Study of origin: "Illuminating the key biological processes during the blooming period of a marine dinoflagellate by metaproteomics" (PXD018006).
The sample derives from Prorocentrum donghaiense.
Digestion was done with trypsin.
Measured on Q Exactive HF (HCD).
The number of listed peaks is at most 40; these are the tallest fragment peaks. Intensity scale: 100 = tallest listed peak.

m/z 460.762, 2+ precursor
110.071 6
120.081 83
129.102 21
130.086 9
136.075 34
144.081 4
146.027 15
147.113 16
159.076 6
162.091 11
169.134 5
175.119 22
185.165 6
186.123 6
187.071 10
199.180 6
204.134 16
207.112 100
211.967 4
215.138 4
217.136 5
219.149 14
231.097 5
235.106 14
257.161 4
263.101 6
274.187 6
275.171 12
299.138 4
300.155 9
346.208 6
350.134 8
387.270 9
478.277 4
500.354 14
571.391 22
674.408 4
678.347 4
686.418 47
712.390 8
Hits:
1) SFDALIVR (high, 99%)
Mods: none | Matched intensity: 61% | Bond coverage: 6 of 7 | Neutral mass: 919.509 Da | Stretches of unproven order: S1-F2
What each peak is: y(1) +R = 175.119 | y(2) +V = 274.187 | y(3) +I = 387.270 | y(4) +L = 500.354 | y(5) +A = 571.391 | y(6) +D = 686.418 | b(2) +SF = 235.106 | b(3) +D = 350.134 | y(2)-NH3 = 257.161 | a(2) = 207.112 | internal DA-CO = 159.076 | internal DA = 187.071 | internal FD = 263.101 | internal DAL = 300.155 | imm(F) = 120.081